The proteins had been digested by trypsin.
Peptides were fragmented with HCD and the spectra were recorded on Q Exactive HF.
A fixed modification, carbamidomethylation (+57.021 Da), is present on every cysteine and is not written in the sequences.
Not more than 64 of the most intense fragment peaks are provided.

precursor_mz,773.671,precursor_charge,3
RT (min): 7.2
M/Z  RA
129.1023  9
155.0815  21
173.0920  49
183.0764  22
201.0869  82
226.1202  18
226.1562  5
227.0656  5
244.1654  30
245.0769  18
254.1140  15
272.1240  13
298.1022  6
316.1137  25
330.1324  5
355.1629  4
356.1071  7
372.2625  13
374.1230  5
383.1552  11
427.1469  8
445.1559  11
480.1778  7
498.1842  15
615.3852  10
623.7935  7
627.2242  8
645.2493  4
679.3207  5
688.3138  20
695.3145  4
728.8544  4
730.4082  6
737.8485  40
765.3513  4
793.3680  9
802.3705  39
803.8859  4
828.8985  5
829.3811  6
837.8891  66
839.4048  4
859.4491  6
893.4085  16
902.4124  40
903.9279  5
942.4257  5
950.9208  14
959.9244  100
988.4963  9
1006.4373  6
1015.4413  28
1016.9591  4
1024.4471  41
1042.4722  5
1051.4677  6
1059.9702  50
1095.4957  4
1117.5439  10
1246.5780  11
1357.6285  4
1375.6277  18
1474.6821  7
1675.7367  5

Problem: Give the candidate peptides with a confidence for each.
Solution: EAAEDEAEVEEEEEDKDKPK
Probability correct: 99%
Runners-up: none in contention

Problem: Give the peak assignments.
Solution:
y1-18 129.10
a2 173.09
b2-18 183.08
b2 201.09
y2-18 226.16
int ED-18 227.07
y2 244.17
int ED 245.08
b3-18 254.11
b3 272.12
int AED-18 298.10
int AED 316.11
int EAE 330.13
y3 372.26
b4-18 383.16
int AEDE 445.16
b5-18 498.18
y5 615.39
y10^2+ 623.79
b6-18 627.22
y11^2+ 688.31
y6 730.41
y12^2+ 737.85
y13-18^2+ 793.37
y13^2+ 802.37
y14-17^2+ 829.38
y14^2+ 837.89
y7 859.45
y15-18^2+ 893.41
y15^2+ 902.41
y16-18^2+ 950.92
y16^2+ 959.92
y8 988.50
y17-18^2+ 1015.44
y17^2+ 1024.45
y18^2+ 1059.97
y9 1117.54
y10 1246.58
y11 1375.63
y12 1474.68

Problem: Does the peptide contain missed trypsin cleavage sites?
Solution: Missed sites: 1, after K16.

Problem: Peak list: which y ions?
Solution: y2, y3, y5, y6, y7, y8, y9, y10, y11, y12, y13, y14, y15, y16, y17 and y18.

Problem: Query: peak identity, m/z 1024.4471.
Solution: mz=1024.4471; ion=y17^2+; description=the last 17 residues (EDEAEVEEEEEDKDKPK), charge 2+